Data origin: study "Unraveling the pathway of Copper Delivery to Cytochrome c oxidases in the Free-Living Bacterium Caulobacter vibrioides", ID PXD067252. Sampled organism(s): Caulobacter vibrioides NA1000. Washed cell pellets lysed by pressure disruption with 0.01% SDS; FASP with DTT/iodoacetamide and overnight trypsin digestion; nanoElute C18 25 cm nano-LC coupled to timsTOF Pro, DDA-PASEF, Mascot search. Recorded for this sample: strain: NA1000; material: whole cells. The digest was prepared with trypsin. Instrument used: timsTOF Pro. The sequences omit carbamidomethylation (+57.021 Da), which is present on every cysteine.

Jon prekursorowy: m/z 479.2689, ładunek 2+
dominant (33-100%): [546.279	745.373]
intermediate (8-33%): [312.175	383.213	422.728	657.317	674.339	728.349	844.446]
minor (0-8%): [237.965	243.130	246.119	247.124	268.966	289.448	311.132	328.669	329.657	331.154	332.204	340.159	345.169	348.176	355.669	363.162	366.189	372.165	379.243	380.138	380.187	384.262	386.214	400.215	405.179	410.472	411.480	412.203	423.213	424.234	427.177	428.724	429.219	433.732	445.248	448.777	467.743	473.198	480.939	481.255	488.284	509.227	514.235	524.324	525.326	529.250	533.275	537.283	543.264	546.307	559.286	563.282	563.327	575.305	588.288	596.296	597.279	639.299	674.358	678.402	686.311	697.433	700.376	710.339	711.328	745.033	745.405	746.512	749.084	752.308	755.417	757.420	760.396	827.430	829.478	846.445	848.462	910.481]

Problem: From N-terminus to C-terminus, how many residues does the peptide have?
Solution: Its length is 8 residues.

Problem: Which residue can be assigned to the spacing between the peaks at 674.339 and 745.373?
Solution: Spacing 71.034 -> alanine (A), residue mass 71.037.

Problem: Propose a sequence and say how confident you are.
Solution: LVAQYAHR (confident, 99%)

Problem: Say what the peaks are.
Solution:
  312.175 y2
  366.189 y3-NH3
  372.165 int(YAH)
  383.213 y3
  422.728 y7(2+)
  529.250 y4-NH3
  546.279 y4
  657.317 y5-NH3
  674.339 y5
  728.349 y6-NH3
  745.373 y6
  827.430 y7-NH3
  844.446 y7

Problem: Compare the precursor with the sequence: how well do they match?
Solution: Since the calculated m/z is 479.2669, the error works out to +4.2 ppm.

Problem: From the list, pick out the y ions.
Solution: y2, y3, y4, y5, y6 and y7.

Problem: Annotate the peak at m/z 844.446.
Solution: m/z 844.446 corresponds to y7, i.e. the last 7 residues (VAQYAHR), charge 1+.